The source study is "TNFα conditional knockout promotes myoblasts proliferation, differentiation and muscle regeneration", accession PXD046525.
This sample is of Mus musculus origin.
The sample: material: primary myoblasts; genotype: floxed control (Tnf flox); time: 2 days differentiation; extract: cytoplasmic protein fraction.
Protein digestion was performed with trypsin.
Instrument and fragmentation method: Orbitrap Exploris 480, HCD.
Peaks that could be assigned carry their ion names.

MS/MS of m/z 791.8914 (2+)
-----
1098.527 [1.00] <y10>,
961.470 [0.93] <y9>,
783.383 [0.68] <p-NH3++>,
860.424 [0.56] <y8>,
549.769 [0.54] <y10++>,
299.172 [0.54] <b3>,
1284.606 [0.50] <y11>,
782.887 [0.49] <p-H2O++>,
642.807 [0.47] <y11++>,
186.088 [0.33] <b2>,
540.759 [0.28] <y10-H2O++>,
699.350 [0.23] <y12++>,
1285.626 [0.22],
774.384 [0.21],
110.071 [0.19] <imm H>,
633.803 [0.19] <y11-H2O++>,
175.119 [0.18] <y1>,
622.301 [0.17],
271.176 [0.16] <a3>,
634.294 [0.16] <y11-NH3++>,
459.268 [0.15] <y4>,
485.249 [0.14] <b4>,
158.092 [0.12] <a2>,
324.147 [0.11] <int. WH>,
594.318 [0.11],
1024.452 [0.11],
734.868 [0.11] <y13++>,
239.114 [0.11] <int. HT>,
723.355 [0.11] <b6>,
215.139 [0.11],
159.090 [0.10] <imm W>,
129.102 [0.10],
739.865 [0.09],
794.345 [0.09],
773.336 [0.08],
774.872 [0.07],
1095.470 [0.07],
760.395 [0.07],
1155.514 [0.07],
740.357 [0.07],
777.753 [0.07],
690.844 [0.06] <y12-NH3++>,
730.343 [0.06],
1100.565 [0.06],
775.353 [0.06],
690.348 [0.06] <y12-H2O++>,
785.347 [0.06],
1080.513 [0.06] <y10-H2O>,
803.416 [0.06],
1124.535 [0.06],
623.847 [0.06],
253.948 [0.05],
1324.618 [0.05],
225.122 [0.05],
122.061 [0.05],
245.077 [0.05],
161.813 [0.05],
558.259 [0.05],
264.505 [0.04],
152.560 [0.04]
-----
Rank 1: NALWHTGNTEGQVR
Confidence: 0.99
Mods: none | Elemental formula: C67H103N23O22 | Monoisotopic mass: 1581.7648 Da | From protein: Thrombospondin-2 (Thbs2, Q03350) | Neutral mass: 1581.768 Da